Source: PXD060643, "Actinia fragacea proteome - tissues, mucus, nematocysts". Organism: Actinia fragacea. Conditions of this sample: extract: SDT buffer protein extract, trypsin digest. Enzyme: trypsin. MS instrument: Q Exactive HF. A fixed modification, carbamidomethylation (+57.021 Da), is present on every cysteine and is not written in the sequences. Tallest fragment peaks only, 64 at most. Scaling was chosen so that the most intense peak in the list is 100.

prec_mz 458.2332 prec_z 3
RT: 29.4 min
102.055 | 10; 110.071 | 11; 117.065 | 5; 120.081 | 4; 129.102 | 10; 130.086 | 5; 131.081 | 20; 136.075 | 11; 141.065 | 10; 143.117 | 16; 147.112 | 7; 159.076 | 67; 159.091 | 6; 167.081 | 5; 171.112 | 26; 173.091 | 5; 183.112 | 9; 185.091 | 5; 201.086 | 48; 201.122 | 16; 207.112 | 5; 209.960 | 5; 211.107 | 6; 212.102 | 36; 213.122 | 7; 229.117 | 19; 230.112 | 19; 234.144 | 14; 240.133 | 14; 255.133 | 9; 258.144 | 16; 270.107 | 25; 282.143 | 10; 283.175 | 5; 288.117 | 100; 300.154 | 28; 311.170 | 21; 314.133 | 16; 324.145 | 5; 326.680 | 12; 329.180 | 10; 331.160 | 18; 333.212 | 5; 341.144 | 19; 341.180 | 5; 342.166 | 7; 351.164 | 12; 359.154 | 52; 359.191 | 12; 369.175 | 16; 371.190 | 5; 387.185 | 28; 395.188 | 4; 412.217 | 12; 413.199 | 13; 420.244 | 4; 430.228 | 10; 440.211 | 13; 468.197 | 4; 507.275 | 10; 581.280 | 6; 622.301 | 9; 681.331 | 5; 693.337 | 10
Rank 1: GSWHLVADSSVSK (0.90)
Elemental formula: C60H93N17O20
Theoretical neutral mass: 1371.6783 Da
Bond coverage: 9 of 12
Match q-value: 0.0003
Measured neutral mass: 1371.678 Da
Annotated peaks:
102.055 | 10 <unknown>; 110.071 | 11 <imm H>; 117.065 | 5 <a2>; 120.081 | 4 <unknown>; 129.102 | 10 <y1-18>; 130.086 | 5 <y1-17>; 131.081 | 20 <unknown>; 136.075 | 11 <unknown>; 141.065 | 10 <unknown>; 143.117 | 16 <unknown>; 147.112 | 7 <y1>; 159.076 | 67 <unknown>; 159.091 | 6 <imm W>; 167.081 | 5 <unknown>; 171.112 | 26 <unknown>; 173.091 | 5 <unknown>; 183.112 | 9 <unknown>; 185.091 | 5 <unknown>; 201.086 | 48 <unknown>; 201.122 | 16 <unknown>; 207.112 | 5 <unknown>; 209.960 | 5 <unknown>; 211.107 | 6 <unknown>; 212.102 | 36 <unknown>; 213.122 | 7 <unknown>; 229.117 | 19 <unknown>; 230.112 | 19 <unknown>; 234.144 | 14 <y2>; 240.133 | 14 <unknown>; 255.133 | 9 <unknown>; 258.144 | 16 <unknown>; 270.107 | 25 <unknown>; 282.143 | 10 <unknown>; 283.175 | 5 <unknown>; 288.117 | 100 <unknown>; 300.154 | 28 <unknown>; 311.170 | 21 <unknown>; 314.133 | 16 <unknown>; 324.145 | 5 <unknown>; 326.680 | 12 <unknown>; 329.180 | 10 <unknown>; 331.160 | 18 <unknown>; 333.212 | 5 <y3>; 341.144 | 19 <unknown>; 341.180 | 5 <unknown>; 342.166 | 7 <unknown>; 351.164 | 12 <unknown>; 359.154 | 52 <unknown>; 359.191 | 12 <unknown>; 369.175 | 16 <unknown>; 371.190 | 5 <unknown>; 387.185 | 28 <unknown>; 395.188 | 4 <unknown>; 412.217 | 12 <unknown>; 413.199 | 13 <unknown>; 420.244 | 4 <y4>; 430.228 | 10 <unknown>; 440.211 | 13 <unknown>; 468.197 | 4 <b4>; 507.275 | 10 <y5>; 581.280 | 6 <b5>; 622.301 | 9 <y6>; 681.331 | 5 <unknown>; 693.337 | 10 <y7>